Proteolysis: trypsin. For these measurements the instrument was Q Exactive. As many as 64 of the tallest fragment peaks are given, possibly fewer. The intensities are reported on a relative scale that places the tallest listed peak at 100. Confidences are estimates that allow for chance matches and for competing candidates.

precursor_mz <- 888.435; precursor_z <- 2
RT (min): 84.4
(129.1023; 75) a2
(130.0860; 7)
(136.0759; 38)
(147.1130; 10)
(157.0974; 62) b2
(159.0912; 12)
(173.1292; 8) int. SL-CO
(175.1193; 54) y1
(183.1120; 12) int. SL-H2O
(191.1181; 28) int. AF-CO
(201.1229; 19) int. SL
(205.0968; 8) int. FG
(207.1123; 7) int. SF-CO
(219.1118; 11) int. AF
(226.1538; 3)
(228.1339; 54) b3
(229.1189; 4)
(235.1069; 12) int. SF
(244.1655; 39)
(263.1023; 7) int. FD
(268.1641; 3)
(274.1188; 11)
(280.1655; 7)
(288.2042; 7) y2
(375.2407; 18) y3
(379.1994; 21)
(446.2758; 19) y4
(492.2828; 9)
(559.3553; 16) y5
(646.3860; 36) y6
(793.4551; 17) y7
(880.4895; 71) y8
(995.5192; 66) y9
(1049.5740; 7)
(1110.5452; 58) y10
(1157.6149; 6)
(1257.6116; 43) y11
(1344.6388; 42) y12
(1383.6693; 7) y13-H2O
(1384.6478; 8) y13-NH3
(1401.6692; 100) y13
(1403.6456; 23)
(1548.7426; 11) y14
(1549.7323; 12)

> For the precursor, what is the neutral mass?
1774.855 Da, where the mass equals 2 times (m/z − 1.00728).

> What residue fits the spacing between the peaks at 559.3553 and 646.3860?
A gap of 87.0307 fits serine (S), residue mass 87.0320.

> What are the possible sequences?
1. GVAFGSFDDSFSLASLR (confidence 0.99)

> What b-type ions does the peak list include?
b2 and b3.

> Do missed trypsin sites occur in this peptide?
No missed sites.